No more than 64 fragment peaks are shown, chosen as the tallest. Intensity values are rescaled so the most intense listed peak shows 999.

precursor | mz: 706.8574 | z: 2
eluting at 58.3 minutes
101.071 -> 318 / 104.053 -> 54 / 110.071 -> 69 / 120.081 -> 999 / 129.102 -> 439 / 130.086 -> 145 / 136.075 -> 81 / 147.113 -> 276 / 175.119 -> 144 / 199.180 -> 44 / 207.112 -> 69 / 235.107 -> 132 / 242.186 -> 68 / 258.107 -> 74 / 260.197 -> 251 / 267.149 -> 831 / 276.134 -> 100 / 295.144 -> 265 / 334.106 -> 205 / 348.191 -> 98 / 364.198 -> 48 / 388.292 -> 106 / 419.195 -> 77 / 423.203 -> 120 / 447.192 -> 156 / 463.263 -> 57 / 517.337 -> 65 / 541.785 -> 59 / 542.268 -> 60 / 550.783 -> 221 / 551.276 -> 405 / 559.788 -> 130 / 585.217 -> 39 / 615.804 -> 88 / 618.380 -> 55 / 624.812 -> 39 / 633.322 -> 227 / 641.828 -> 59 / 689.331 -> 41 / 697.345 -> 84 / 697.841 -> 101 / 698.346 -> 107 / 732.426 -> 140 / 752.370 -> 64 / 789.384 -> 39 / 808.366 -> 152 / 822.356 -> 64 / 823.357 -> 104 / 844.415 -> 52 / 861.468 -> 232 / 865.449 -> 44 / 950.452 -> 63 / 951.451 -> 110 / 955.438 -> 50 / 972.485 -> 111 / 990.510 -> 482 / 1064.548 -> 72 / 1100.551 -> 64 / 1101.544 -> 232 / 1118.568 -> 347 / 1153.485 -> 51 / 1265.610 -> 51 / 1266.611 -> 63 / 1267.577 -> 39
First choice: FFQEENTEKLK (prob. 99%)
Calculated mass: 1411.6983 Da
Mass error: +1.3 ppm
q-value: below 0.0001
Protein: 26S proteasome non-ATPase regulatory subunit 12 (PSMD12, O00232)
Identified fragments:
101.071 -> 318 [imm. Q] / 104.053 -> 54 [?] / 110.071 -> 69 [?] / 120.081 -> 999 [imm. F] / 129.102 -> 439 [y(1)-H2O] / 130.086 -> 145 [y(1)-NH3] / 136.075 -> 81 [?] / 147.113 -> 276 [y(1)] / 175.119 -> 144 [?] / 199.180 -> 44 [?] / 207.112 -> 69 [?] / 235.107 -> 132 [?] / 242.186 -> 68 [y(2)-H2O] / 258.107 -> 74 [internal-QE] / 260.197 -> 251 [y(2)] / 267.149 -> 831 [a(2)] / 276.134 -> 100 [internal-FQ] / 295.144 -> 265 [b(2)] / 334.106 -> 205 [?] / 348.191 -> 98 [?] / 364.198 -> 48 [?] / 388.292 -> 106 [y(3)] / 419.195 -> 77 [?] / 423.203 -> 120 [b(3)] / 447.192 -> 156 [?] / 463.263 -> 57 [?] / 517.337 -> 65 [y(4)] / 541.785 -> 59 [?] / 542.268 -> 60 [?] / 550.783 -> 221 [y(9)-H2O(2+)] / 551.276 -> 405 [y(9)-NH3(2+)] / 559.788 -> 130 [y(9)(2+)] / 585.217 -> 39 [?] / 615.804 -> 88 [?] / 618.380 -> 55 [y(5)] / 624.812 -> 39 [y(10)-NH3(2+)] / 633.322 -> 227 [y(10)(2+)] / 641.828 -> 59 [?] / 689.331 -> 41 [?] / 697.345 -> 84 [?] / 697.841 -> 101 [?] / 698.346 -> 107 [precursor-NH3(2+)] / 732.426 -> 140 [y(6)] / 752.370 -> 64 [?] / 789.384 -> 39 [?] / 808.366 -> 152 [?] / 822.356 -> 64 [?] / 823.357 -> 104 [?] / 844.415 -> 52 [?] / 861.468 -> 232 [y(7)] / 865.449 -> 44 [?] / 950.452 -> 63 [?] / 951.451 -> 110 [?] / 955.438 -> 50 [?] / 972.485 -> 111 [?] / 990.510 -> 482 [y(8)] / 1064.548 -> 72 [?] / 1100.551 -> 64 [y(9)-H2O] / 1101.544 -> 232 [y(9)-NH3] / 1118.568 -> 347 [y(9)] / 1153.485 -> 51 [?] / 1265.610 -> 51 [?] / 1266.611 -> 63 [b(10)] / 1267.577 -> 39 [?]

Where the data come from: The study covers Homo sapiens and Mus musculus. Digestion enzyme: trypsin. The instrument used was Q Exactive.